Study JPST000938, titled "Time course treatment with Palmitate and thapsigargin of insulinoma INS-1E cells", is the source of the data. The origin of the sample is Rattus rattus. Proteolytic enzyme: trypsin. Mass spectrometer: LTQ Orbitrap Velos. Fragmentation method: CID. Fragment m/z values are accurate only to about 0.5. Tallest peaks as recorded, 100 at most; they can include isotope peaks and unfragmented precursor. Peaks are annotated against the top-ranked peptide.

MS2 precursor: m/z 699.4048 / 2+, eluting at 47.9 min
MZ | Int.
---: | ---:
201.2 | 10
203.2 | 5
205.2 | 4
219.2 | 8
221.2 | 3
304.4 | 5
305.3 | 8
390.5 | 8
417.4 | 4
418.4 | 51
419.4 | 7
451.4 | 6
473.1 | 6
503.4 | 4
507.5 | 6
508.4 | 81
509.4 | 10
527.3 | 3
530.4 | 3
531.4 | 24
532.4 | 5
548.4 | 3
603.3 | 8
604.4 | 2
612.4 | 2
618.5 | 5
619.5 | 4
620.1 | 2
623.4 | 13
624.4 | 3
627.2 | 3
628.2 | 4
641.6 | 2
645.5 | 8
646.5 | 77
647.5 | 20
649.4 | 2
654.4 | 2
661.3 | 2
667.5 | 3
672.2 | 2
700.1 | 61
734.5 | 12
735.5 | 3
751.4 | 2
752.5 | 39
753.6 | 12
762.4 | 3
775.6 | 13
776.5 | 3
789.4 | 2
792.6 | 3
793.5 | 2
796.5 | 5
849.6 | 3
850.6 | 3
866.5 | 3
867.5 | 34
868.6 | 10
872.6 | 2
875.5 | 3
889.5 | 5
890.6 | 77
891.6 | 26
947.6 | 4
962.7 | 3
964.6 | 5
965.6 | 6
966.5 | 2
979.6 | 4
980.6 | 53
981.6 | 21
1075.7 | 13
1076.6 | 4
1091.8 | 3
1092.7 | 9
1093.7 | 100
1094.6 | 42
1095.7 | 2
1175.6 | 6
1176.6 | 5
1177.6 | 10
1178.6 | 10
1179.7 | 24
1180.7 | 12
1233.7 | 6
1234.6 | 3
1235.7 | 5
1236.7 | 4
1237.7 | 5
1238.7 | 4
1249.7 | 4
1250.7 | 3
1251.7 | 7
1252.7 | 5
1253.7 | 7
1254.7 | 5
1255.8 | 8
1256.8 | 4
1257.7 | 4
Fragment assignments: 451.4 = y1, 508.4 = y2, 623.4 = y3, 752.5 = y4, 867.5 = y5, 980.6 = y6, 418.4 = b1, 531.4 = b2, 646.5 = b3, 775.6 = b4, 890.6 = b5, 947.6 = b6, 734.5 = y4-H2O, 849.6 = y5-H2O, 962.7 = y6-H2O, 872.6 = b5-H2O, 390.5 = a1, 503.4 = a2, 618.5 = a3, 419.4 = b1 iso1, 509.4 = y2 iso1, 532.4 = b2 iso1, 624.4 = y3 iso1, 647.5 = b3 iso1, 753.6 = y4 iso1, 776.5 = b4 iso1, 868.6 = y5 iso1, 891.6 = b5 iso1, 981.6 = y6 iso1
Candidate: [+304.2054]-LLDEDGK[+304.2054] (99%)
PTMs: an iTRAQ 8-plex tag on the N-terminus and an iTRAQ 8-plex tag on K7; Precursor error: -5.2 ppm; Bonds covered: 6 of 6; Source protein: Beta-glucuronidase (Gusb, P06760); Protein positions: 261-267; Order not fixed by the main ion series: none